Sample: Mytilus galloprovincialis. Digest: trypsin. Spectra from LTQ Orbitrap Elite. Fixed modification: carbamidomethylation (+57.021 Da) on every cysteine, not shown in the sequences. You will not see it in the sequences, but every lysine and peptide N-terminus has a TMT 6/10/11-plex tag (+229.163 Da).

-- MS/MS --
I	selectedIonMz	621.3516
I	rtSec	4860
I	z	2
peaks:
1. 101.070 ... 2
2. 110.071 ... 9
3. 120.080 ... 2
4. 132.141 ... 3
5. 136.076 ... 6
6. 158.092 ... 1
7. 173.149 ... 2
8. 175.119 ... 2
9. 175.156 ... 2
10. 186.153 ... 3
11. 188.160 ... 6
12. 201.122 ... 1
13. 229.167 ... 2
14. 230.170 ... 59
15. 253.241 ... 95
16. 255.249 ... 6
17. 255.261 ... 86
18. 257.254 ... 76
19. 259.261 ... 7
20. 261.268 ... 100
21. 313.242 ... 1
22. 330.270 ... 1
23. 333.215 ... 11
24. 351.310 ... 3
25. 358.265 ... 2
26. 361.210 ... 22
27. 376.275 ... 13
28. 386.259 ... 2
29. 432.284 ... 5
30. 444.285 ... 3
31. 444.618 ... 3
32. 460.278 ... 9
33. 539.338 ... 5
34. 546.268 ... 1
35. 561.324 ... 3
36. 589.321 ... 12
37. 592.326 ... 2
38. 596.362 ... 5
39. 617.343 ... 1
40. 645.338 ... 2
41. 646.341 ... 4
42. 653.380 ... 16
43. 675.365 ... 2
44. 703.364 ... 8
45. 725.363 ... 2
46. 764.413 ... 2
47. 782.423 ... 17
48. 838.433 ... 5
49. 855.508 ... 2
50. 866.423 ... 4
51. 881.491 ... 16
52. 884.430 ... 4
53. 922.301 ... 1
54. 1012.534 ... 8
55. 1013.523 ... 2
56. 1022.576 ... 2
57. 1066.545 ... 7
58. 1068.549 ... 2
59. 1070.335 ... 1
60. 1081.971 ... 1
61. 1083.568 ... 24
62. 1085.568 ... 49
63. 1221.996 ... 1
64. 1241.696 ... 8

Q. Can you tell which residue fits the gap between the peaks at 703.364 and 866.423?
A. Between the peaks lies a gap of 163.059, matching tyrosine (Y), for which the residue mass is 163.063.

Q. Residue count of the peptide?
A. The peptide is 7 residues long.

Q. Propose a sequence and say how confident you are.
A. MVEGGYK - confident, 99%

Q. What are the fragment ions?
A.
230.170 → whole tag
361.210 → b1
782.423 → y5
653.380 → y4
881.491 → y6
376.275 → y1
589.321 → b3
333.215 → a1
460.278 → b2
1241.696 → p
703.364 → b5
136.076 → imm. Y
838.433 → a6
596.362 → y3
432.284 → a2
539.338 → y2
646.341 → b4
866.423 → b6
561.324 → a3
675.365 → a5
764.413 → y5-H2O
358.265 → y1-H2O

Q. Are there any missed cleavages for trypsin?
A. Missed cleavages: none.

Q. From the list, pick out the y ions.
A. y1, y2, y3, y4, y5 and y6.

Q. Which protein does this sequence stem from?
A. Protein DJ-1 (MGAL_10B078820, A0A8B6HEF8), residues 103 to 109.

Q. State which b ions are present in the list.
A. b1, b2, b3, b4, b5 and b6.